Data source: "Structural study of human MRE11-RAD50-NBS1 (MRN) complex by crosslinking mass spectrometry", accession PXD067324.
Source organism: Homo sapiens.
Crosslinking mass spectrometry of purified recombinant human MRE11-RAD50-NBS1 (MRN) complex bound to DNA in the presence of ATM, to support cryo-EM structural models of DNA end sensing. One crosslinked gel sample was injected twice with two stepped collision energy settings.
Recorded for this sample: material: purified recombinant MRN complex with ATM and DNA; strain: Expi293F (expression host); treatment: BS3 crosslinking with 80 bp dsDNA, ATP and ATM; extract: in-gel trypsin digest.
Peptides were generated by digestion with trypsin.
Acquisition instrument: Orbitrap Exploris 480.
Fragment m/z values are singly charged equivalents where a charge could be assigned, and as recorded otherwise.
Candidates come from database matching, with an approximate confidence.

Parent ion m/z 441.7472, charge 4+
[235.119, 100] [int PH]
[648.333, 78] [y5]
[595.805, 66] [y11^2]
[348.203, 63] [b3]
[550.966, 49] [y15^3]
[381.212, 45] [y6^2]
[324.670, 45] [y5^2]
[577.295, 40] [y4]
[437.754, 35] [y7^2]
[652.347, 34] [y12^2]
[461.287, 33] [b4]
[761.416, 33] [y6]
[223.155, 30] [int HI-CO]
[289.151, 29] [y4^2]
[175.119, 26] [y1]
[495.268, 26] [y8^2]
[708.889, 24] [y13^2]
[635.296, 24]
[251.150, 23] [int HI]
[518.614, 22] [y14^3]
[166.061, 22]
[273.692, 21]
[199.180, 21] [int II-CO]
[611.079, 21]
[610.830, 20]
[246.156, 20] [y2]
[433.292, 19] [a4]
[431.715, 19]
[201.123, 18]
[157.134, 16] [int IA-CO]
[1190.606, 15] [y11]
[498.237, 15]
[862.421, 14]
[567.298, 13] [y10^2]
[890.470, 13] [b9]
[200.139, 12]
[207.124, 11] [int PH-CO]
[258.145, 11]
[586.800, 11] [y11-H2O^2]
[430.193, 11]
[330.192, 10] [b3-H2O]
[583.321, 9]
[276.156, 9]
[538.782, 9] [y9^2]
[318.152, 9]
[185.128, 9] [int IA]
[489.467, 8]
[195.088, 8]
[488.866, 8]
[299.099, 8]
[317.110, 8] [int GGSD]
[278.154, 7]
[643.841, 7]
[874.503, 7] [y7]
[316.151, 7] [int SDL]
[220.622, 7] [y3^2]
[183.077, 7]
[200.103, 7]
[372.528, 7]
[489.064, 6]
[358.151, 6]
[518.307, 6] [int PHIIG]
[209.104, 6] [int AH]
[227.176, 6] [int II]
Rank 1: LPHIIGGSDLIAHH(cam)AR, favoured, 70% / LPHIIGGSDLIAH(cam)HAR, outside chance, 15%
The peaks do not settle the modification site.
Protein match: Nibrin (NBN, O60934)
Position in protein: 699-714
Neutral mass: 1762.960 Da